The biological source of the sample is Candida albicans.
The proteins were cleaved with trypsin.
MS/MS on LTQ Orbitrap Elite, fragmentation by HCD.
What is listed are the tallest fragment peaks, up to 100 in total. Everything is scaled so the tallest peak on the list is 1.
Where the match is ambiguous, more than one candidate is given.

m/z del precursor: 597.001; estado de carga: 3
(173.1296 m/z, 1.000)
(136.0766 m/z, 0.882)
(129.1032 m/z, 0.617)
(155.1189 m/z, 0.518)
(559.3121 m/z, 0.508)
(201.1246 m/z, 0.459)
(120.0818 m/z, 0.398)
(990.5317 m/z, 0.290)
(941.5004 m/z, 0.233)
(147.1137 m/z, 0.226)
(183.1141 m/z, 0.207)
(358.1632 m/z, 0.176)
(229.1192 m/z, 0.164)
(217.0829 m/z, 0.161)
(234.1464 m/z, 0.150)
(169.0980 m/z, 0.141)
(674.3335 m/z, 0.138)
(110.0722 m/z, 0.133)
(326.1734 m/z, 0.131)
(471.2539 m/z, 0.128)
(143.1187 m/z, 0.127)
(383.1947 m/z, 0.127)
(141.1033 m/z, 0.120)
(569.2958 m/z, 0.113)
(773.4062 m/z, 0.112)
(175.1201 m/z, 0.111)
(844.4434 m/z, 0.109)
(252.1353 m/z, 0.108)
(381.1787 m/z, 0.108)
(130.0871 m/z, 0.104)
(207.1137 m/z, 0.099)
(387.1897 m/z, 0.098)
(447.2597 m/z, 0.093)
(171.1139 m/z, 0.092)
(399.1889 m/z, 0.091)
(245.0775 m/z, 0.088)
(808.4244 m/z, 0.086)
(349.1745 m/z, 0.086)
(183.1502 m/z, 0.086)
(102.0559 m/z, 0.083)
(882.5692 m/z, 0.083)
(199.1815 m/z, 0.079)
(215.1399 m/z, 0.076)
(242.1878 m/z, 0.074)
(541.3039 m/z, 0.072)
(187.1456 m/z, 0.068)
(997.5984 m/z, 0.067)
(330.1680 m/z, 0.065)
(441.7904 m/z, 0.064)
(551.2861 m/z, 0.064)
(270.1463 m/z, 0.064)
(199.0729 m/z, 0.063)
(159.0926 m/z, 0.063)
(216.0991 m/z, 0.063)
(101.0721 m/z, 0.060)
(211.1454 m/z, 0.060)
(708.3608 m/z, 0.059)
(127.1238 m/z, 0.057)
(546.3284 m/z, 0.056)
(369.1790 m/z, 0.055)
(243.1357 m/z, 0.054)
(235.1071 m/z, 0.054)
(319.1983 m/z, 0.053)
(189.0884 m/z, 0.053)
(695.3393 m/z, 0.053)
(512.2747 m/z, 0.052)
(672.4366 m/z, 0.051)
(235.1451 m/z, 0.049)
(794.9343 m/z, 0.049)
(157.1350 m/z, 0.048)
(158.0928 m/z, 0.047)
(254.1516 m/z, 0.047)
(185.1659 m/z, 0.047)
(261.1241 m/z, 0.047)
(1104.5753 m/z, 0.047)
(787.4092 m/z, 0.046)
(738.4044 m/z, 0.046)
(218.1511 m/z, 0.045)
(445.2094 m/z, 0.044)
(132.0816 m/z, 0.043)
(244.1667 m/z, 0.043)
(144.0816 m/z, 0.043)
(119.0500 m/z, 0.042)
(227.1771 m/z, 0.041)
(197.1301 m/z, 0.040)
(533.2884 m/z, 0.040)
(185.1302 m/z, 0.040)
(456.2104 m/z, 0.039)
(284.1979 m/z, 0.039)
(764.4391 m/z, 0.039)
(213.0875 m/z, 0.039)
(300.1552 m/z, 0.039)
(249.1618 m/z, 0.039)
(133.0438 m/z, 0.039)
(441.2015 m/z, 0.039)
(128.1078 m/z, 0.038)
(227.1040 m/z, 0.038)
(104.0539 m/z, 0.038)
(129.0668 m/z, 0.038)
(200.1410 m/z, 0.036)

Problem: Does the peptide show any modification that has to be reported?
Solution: Nope.

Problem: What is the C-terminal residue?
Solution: Lysine [K].

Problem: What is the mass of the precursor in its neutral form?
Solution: It is 1787.981 Da, since (m/z − 1.00728) × 3 gives that value.

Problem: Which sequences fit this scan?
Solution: SLLDELKPEFAVGATAK
Confidence: 99%

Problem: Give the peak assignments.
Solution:
imm. E 102.06
imm. F 120.08
y1-H2O 129.10
y1-NH3 130.09
y1 147.11
a2 173.13
b2-H2O 183.11
y2-H2O 200.14
b2 201.12
y2 218.15
y3 319.20
internal-LDE 358.16
internal-PEFA 445.21
y5 447.26
y6 546.33
y8 764.44
y15++ 794.93
y10 990.53

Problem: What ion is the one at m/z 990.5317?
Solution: m/z 990.5317, ion y10, the last 10 residues (PEFAVGATAK), charge 1+.